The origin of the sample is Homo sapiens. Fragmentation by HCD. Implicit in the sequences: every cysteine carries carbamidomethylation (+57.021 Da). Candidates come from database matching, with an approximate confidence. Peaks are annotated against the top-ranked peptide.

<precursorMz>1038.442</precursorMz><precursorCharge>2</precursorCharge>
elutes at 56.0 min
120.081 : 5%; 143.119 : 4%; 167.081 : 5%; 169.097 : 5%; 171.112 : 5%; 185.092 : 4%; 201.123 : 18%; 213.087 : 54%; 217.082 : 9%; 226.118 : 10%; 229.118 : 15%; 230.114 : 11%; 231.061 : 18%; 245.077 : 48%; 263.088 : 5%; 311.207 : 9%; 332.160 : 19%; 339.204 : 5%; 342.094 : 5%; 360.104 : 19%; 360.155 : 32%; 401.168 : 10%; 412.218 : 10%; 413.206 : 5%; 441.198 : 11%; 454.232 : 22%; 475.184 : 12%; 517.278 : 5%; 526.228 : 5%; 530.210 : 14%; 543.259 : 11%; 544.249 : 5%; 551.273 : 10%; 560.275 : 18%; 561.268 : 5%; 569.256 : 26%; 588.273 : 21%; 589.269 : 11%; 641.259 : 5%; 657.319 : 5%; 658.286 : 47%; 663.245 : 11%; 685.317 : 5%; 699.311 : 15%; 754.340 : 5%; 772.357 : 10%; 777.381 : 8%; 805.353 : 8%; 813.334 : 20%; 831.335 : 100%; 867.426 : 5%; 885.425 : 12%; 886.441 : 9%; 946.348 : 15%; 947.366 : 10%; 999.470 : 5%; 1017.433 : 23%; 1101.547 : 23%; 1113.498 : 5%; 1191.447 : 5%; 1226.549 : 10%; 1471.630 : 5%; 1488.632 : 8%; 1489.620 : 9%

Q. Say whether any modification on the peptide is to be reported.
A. No modifications to list.

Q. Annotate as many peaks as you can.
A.
y2 +ED	263.088
y6	663.245
y8 +PA	831.335
y9 +D	946.348
y11 +NM	1191.447
y14 +PSI	1488.632
b2 +DL	229.118
b4 +PD	441.198
b5 +F	588.273
b6 +P	685.317
b7 +S	772.357
b8 +I	885.425
b9 +N	999.470
y2-H2O	245.077
y3-H2O	360.104
y8-H2O	813.334
b7-H2O	754.340
b8-H2O	867.426
b10-NH3	1113.498
a2	201.123
a4	413.206
a5	560.275
a6	657.319
int PAG	226.118
int FPS	332.160
int PAGL	339.204
int PDF	360.155
int GLDD	401.168
int PSIN	412.218
int PAGLD	454.232
int PSINM	543.259
int PAGLDD	569.256
int PSINMD	658.286
F immonium	120.081

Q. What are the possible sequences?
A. DLPDFPSINMDPAGLDDED (confidence 0.99)

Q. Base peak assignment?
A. What appears at m/z 831.335 is y8, namely the last 8 residues (PAGLDDED), charge 1+.

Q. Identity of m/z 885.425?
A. The ion b8 gives the peak at m/z 885.425; it corresponds to the first 8 residues (DLPDFPSI), charge 1+.